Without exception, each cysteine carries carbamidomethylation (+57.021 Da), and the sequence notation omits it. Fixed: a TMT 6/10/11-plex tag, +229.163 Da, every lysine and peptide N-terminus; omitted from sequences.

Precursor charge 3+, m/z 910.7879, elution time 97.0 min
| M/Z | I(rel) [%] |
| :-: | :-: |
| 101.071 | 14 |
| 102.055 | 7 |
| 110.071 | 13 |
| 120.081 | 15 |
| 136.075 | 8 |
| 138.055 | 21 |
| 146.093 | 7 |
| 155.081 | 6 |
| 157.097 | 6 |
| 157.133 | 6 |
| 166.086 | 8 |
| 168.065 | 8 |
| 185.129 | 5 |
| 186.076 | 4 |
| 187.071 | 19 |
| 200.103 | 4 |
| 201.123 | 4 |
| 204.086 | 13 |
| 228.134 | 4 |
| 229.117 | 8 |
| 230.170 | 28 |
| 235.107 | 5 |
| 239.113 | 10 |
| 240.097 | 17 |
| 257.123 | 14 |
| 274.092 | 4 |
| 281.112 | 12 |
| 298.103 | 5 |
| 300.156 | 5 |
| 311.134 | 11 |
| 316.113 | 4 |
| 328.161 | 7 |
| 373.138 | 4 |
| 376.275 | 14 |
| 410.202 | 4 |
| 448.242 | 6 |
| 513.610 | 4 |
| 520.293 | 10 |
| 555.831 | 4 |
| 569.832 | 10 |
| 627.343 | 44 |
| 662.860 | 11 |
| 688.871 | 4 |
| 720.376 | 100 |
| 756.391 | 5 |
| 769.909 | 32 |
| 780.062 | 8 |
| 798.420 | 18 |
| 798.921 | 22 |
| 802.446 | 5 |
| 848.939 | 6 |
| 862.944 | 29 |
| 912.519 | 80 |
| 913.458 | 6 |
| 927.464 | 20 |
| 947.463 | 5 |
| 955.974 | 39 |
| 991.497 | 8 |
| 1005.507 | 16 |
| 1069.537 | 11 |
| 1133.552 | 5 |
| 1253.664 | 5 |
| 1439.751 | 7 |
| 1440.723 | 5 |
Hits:
1) GSRPGAVGGAVDADVGEEGVQQALDF (99%)
Modified residues: only the fixed ones; Calculated monoisotopic mass: 2729.3459 Da; Error: -1.5 ppm; Intensity explained: 67%; Observed mass: 2729.342 Da; Stretches of unproven order: G1-A10, A23-L24
Peak assignments: 720.376 (b14++), 627.343 (b12++), 955.974 (b19++), 769.909 (b15++), 862.944 (b17++), 230.170 (intact tag), 798.921 (b16++ isotope), 927.464 (b18++), 187.071 (int DA), 798.420 (b16++), 1005.507 (b20++), 120.081 (Imm-F), 257.123 (int QQ), 101.071 (Imm-Q), 281.112 (y2), 662.860 (b13++), 1069.537 (b21++), 569.832 (b11++), 520.293 (b10++), 166.086 (y1), 229.117 (int LD), 1439.751 (b14), 102.055 (Imm-E), 328.161 (int QQA), 157.133 (int AL-CO), 155.081 (int PG), 157.097 (int VG), 298.103 (int GEE-H2O), 1253.664 (b12), 1133.552 (b22++), 300.156 (int ALD), 947.463 (b19-NH3++), 185.129 (int AL), 316.113 (int GEE), 373.138 (int GEEG), 228.134 (int VQ), 200.103 (int QA), 201.123 (int LD-CO)

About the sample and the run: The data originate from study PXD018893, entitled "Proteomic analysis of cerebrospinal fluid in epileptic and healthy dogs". Species sampled: Canis lupus familiaris. Cerebrospinal fluid proteomes of healthy dogs, dogs with idiopathic epilepsy with or without antiepileptic medication, and dogs with seizures due to structural brain abnormalities were compared. Individual samples were TMT-labelled and multiplexed with a pooled internal standard. The sample: material: cerebrospinal fluid. Digested with trypsin. Tandem mass spectra were obtained on Q Exactive Plus.